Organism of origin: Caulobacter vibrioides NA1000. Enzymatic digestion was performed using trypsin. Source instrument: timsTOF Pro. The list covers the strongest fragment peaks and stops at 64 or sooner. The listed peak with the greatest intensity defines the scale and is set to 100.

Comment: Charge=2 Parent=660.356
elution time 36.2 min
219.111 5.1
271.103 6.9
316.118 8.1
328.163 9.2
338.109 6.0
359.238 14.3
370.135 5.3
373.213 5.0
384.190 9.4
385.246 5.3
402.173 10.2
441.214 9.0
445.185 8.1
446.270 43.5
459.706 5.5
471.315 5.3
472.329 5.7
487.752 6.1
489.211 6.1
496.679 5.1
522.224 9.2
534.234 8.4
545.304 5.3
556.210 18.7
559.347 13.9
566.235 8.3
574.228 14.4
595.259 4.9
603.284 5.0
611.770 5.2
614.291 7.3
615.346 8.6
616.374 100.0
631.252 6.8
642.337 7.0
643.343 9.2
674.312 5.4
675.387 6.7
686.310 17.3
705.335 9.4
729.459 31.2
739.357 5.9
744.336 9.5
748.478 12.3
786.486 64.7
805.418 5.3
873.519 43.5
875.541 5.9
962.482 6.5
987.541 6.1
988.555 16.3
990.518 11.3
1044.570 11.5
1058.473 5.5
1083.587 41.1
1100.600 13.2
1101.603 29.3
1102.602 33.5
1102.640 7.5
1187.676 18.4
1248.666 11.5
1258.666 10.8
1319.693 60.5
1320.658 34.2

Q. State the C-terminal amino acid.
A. Arginine [R].

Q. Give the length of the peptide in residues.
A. Number of residues: 14.

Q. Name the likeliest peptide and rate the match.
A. AFGGNSGLGLSIAR
Confidence in the match: very high, 99%
Alternatives: none found

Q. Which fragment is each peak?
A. b2 at 219.111, y3 at 359.238, internal LSIA at 385.246, y4 at 446.270, b6 at 534.234, y5 at 559.347, b7-NH3 at 574.228, y6 at 616.374, y7 at 729.459, b9-NH3 at 744.336, y8 at 786.486, y9 at 873.519, y10 at 987.541, y11 at 1044.570, y12-H2O at 1083.587, y12 at 1101.603, y12 M+1 at 1102.602, y13 at 1248.666, prec at 1319.693

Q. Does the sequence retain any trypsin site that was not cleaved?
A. There are none.

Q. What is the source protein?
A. histidine kinase (chvG, A0A0H3C4S8), residues 485 to 498.

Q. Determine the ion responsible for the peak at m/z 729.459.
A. m/z 729.459, ion y7, the last 7 residues (LGLSIAR), charge 1+.

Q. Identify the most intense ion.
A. The peak at m/z 616.374 is assigned to y6, which represents the last 6 residues (GLSIAR), charge 1+.